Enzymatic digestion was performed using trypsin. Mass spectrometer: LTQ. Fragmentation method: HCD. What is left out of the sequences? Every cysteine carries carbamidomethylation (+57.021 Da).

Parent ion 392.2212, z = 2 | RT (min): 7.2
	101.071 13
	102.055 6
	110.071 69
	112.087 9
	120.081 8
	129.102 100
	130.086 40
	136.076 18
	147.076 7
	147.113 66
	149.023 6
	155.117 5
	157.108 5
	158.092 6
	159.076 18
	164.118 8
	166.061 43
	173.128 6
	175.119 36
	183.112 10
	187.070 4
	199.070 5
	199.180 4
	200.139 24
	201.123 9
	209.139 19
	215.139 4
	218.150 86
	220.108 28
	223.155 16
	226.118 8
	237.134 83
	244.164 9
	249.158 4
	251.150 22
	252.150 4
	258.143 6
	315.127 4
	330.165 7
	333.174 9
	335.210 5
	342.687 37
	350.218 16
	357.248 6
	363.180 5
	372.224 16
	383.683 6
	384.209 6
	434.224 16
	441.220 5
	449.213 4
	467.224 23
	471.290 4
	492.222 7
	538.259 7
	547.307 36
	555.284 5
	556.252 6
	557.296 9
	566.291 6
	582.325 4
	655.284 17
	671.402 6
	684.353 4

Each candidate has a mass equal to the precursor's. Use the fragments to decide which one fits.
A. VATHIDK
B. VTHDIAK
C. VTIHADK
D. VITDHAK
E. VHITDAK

Chosen: E (VHITDAK).

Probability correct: 99%
Peak labels: 110.071 = H immonium, 129.102 = y1-18, 130.086 = y1-17, 147.113 = y1, 159.076 = internal DA-28, 187.070 = internal DA, 200.139 = y2-18, 201.123 = y2-17, 209.139 = a2, 215.139 = internal IT, 218.150 = y2, 223.155 = internal HI-28, 237.134 = b2, 251.150 = internal HI, 330.165 = internal ITD, 333.174 = y3, 342.687 = y6^2, 350.218 = b3, 434.224 = y4, 467.224 = internal HITD, 547.307 = y5, 566.291 = b5